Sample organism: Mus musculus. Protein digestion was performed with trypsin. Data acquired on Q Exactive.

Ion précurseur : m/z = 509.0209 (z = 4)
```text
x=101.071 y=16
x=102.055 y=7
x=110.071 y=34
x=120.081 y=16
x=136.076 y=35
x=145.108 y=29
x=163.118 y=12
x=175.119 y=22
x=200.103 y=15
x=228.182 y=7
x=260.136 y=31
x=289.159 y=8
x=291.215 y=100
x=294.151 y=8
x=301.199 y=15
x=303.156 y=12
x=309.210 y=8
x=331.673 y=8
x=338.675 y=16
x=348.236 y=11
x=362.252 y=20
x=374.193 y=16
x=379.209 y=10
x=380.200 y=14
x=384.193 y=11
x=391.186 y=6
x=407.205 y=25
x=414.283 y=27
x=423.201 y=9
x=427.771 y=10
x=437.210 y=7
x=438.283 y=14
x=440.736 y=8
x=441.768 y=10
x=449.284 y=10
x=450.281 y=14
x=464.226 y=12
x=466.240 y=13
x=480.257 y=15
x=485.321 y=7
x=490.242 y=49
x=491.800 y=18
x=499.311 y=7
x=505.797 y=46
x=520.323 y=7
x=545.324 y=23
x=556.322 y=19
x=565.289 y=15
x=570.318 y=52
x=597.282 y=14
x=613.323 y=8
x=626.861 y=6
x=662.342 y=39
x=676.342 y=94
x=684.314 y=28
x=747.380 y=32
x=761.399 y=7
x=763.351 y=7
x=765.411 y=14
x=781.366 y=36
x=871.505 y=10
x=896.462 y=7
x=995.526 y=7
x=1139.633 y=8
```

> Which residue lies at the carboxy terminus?
R (arginine).

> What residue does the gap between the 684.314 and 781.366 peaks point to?
The interval measures 97.052 and matches proline (P), residue mass 97.053.

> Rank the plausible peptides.
[+144.1021]-VLSRPNAQELPSMYQR - confident

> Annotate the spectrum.
101.071	Imm-Q
102.055	Imm-E
136.076	Imm-Y
145.108	cleaved tag
175.119	y1
391.186	y6²⁺
441.768	b7²⁺
466.240	y3
505.797	b8²⁺
570.318	b9²⁺
597.282	y4
626.861	b10²⁺
684.314	y5
763.351	y6-H2O
781.366	y6
1139.633	b9